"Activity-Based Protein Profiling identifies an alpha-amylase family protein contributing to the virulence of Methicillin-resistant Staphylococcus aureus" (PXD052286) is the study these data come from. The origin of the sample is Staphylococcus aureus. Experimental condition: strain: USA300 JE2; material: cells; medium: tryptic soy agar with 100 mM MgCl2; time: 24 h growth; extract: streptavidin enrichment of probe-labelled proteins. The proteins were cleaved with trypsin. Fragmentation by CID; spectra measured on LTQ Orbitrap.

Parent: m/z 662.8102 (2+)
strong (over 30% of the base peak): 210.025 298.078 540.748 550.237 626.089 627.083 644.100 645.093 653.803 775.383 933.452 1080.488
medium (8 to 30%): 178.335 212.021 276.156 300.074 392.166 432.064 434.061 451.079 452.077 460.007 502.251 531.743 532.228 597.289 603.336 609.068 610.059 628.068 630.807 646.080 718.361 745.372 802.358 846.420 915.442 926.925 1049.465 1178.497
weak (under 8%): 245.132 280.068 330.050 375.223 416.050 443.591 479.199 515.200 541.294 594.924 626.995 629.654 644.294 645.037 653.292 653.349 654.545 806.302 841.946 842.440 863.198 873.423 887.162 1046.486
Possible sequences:
  MLM(+15.99)SAGDDIVEK - confident, 99%
Formula: C54H93N13O21S2 | Precursor mass error: +0.6 ppm | Bond coverage: 10 of 11 | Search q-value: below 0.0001 | Observed mass: 1323.606 Da | Stretches of unproven order: D8-I9
Assignments:
775.383,y7
933.452,y9
540.748,y10 2+
1080.488,y10
653.803,precursor-H2O 2+
550.237,b5
846.420,y8
532.228,b5-H2O
597.289,y11 2+
915.442,y9-H2O
531.743,y10-H2O 2+
718.361,y6
630.807,precursor-CH4SO 2+
392.166,b3
1049.465,b10
1178.497,b11
276.156,y2
603.336,y5
479.199,b4
245.132,b2
375.223,y3